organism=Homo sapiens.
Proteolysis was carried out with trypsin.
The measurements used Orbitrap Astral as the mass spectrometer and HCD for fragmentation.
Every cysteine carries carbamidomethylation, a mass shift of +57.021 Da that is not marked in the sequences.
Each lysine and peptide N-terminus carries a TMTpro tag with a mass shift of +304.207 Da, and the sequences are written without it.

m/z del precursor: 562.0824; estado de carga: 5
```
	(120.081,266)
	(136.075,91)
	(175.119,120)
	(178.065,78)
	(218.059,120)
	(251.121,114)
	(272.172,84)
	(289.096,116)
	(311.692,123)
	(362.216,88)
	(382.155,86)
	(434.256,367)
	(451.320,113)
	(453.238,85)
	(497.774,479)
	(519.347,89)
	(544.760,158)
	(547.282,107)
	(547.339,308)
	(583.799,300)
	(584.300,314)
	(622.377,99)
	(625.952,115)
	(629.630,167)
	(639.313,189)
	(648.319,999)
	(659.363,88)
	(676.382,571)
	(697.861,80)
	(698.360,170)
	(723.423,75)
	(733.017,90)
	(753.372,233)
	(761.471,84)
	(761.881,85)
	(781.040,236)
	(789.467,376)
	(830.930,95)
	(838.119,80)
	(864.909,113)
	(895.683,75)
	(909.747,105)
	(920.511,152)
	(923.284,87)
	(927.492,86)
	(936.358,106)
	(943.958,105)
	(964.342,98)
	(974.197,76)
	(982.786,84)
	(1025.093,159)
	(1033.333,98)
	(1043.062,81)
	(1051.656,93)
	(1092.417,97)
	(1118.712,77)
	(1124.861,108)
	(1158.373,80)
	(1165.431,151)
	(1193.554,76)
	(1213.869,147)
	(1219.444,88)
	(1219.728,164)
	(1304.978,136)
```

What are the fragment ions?
120.081 immonium F | 175.119 y1 | 218.059 int(GC) | 272.172 y2 | 289.096 int(CQ) | 311.692 y5++ | 362.216 y6++ | 434.256 b1 | 497.774 y9++ | 519.347 a2 | 547.339 b2 | 583.799 y11++ | 584.300 y11++ 13C | 622.377 y5 | 629.630 y17+++ | 639.313 y12-H2O++ | 648.319 y12++ | 676.382 b3 | 723.423 y6 | 753.372 y14-NH3++ | 761.471 a4 | 761.881 y14++ | 789.467 b4 | 920.511 b5

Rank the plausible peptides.
  ELELMFGCQVEGDAAETPPRPR	0.99

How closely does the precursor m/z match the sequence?
Using the theoretical m/z of 562.0823, one obtains an error of +0.2 ppm.

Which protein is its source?
Dual specificity mitogen-activated protein kinase kinase 1 (MAP2K1, Q02750), residues 270 to 291.

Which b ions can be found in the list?
b1, b2, b3, b4 and b5.